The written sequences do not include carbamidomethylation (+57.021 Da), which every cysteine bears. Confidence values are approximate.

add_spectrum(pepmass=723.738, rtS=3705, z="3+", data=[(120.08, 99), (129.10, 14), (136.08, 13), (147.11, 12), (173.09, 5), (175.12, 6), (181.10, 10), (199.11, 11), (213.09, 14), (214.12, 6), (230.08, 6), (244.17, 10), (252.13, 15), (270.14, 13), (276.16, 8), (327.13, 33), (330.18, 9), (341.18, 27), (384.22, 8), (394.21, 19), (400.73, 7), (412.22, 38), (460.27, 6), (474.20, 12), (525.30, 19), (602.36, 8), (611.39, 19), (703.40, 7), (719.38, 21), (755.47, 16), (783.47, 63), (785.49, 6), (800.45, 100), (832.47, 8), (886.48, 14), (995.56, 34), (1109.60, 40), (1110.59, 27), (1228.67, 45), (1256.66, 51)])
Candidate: LIRLDTAPDNFIPTAAAIEK
Posterior probability: 99%
PTMs: none
Formula: C98H161N25O30
Share of listed intensity explained: 84%
Cleavages seen: 11 of 19
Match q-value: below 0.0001
Order not shown by the fragments: L1-D5, T6-A7, P8-D9, A17-I18
Marked peaks: 120.08 -> immonium F, 129.10 -> y1-H2O, 147.11 -> y1, 173.09 -> internal TA, 181.10 -> internal PT-H2O, 199.11 -> internal PT, 213.09 -> internal PD, 214.12 -> internal AAA, 230.08 -> internal DN, 252.13 -> internal TAP-H2O, 270.14 -> internal TAP, 276.16 -> y2, 327.13 -> internal PDN, 341.18 -> internal PTAA, 400.73 -> y8^2, 412.22 -> internal PTAAA, 460.27 -> y4, 474.20 -> internal PDNF, 525.30 -> internal PTAAAI, 602.36 -> y6, 611.39 -> b5, 703.40 -> y7, 755.47 -> a7, 783.47 -> b7, 800.45 -> y8, 995.56 -> b9, 1109.60 -> b10, 1228.67 -> a11, 1256.66 -> b11

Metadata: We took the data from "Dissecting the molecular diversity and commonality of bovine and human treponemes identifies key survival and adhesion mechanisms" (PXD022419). The sample: material: cell pellet. The peptides result from digestion with trypsin. Instrument: Q Exactive.